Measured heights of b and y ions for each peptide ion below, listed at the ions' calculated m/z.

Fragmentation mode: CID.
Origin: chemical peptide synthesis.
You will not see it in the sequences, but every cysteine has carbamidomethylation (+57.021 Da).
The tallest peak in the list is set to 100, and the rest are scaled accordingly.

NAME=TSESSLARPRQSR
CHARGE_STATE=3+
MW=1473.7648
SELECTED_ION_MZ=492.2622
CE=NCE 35
175.119  11 <y1>
189.087  13 <b2>
195.608  1 <y3(2+)>
262.151  48 <y2>
318.130  4 <b3>
322.185  13 <y5(2+)>
390.210  8 <y3>
400.236  11 <y6(2+)>
405.162  8 <b4>
416.712  3 <b8(2+)>
435.754  13 <y7(2+)>
465.238  48 <b9(2+)>
492.194  1 <b5>
492.297  1 <y8(2+)>
535.812  28 <y9(2+)>
543.289  7 <b10(2+)>
546.311  5 <y4>
579.329  88 <y10(2+)>
605.278  7 <b6>
643.850  100 <y11(2+)>
650.834  10 <b12(2+)>
676.315  1 <b7>
687.366  52 <y12(2+)>
799.465  1 <y6>
832.416  3 <b8>
870.502  1 <y7>
983.586  1 <y8>

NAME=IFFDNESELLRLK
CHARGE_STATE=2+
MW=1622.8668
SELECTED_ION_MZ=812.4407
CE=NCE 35
260.197  5 <y2>
261.160  10 <b2>
386.258  1 <y6(2+)>
408.228  2 <b3>
416.298  25 <y3>
494.295  1 <y8(2+)>
523.255  8 <b4>
529.382  19 <y4>
551.317  27 <y9(2+)>
608.830  15 <y10(2+)>
637.298  3 <b5>
642.466  30 <y5>
682.364  100 <y11(2+)>
682.846  100 <b11(2+)>
739.388  4 <b12(2+)>
755.899  57 <y12(2+)>
766.341  14 <b6>
771.509  16 <y6>
853.373  1 <b7>
858.541  54 <y7>
982.415  5 <b8>
987.583  16 <y8>
1095.499  6 <b9>
1101.626  45 <y9>
1208.583  5 <b10>
1216.653  23 <y10>
1363.722  29 <y11>
1364.684  31 <b11>
1477.769  11 <b12>
1510.790  1 <y12>

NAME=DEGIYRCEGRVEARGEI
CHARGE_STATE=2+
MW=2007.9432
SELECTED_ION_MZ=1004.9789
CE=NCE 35
302.098  1 <b3>
415.182  1 <b4>
474.267  1 <y4>
512.214  1 <b8(2+)>
545.304  9 <y5>
558.294  1 <y10(2+)>
578.246  1 <b5>
618.775  1 <b10(2+)>
638.309  1 <y11(2+)>
668.309  1 <b11(2+)>
674.347  1 <y6>
716.360  1 <y12(2+)>
734.347  5 <b6>
768.349  1 <b13(2+)>
773.415  4 <y7>
846.400  5 <b14(2+)>
854.433  2 <y14(2+)>
874.910  15 <b15(2+)>
882.944  28 <y15(2+)>
894.377  8 <b7>
929.516  8 <y8>
939.432  44 <b16(2+)>
947.465  100 <y16(2+)>
986.538  85 <y9>
1023.420  7 <b8>
1080.442  1 <b9>
1115.580  1 <y10>
1236.543  1 <b10>
1275.611  1 <y11>
1335.611  1 <b11>
1464.654  5 <b12>
1764.881  1 <y15>

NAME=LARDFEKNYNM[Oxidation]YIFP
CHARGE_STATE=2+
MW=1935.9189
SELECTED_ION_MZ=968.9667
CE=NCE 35
341.230  3 <b3>
376.223  1 <y3>
430.735  1 <b7(2+)>
456.257  6 <b4>
539.286  2 <y4>
569.288  1 <b9(2+)>
603.287  8 <y9(2+)>
603.325  8 <b5>
626.309  1 <b10(2+)>
667.808  3 <y10(2+)>
686.322  2 <y5>
699.827  7 <b11(2+)>
732.367  30 <b6>
741.342  3 <y11(2+)>
781.359  6 <b12(2+)>
800.365  2 <y6>
837.901  71 <b13(2+)>
860.462  14 <b7>
876.906  1 <y13(2+)>
911.435  100 <b14(2+)>
963.428  1 <y7>
974.505  4 <b8>
1077.471  1 <y8>
1137.569  8 <b9>
1205.566  3 <y9>
1251.612  6 <b10>
1334.609  4 <y10>
1398.647  6 <b11>
1481.677  4 <y11>
1561.710  2 <b12>
1596.704  1 <y12>
1674.794  6 <b13>

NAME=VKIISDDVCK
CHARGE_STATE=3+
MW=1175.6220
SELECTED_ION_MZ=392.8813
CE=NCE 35
147.113  4 <y1>
154.075  1 <y2(2+)>
171.131  1 <b3(2+)>
227.673  10 <b4(2+)>
228.171  16 <b2>
261.123  11 <y4(2+)>
271.189  13 <b5(2+)>
307.143  28 <y2>
318.637  23 <y5(2+)>
328.703  41 <b6(2+)>
341.255  5 <b3>
362.153  54 <y6(2+)>
386.216  1 <b7(2+)>
406.212  38 <y3>
418.695  4 <y7(2+)>
435.750  4 <b8(2+)>
454.339  28 <b4>
475.237  27 <y8(2+)>
521.239  61 <y4>
539.284  100 <y9(2+)>
541.371  23 <b5>
636.266  31 <y5>
656.398  7 <b6>
723.298  21 <y6>
771.425  6 <b7>
836.382  1 <y7>
870.493  1 <b8>
949.466  1 <y8>

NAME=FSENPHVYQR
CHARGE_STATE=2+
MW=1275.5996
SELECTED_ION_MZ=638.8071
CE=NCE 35
235.108  8 <b2>
303.178  6 <y2>
351.688  18 <y5(2+)>
356.656  1 <b6(2+)>
364.150  2 <b3>
400.214  13 <y6(2+)>
406.190  1 <b7(2+)>
457.236  10 <y7(2+)>
466.241  46 <y3>
478.193  15 <b4>
487.722  1 <b8(2+)>
521.757  19 <y8(2+)>
565.273  43 <y9(2+)>
565.309  43 <y4>
575.246  17 <b5>
702.368  10 <y5>
712.305  10 <b6>
799.421  100 <y6>
811.373  28 <b7>
913.464  14 <y7>
974.437  9 <b8>
1042.506  7 <y8>
1102.495  7 <b9>
1129.538  2 <y9>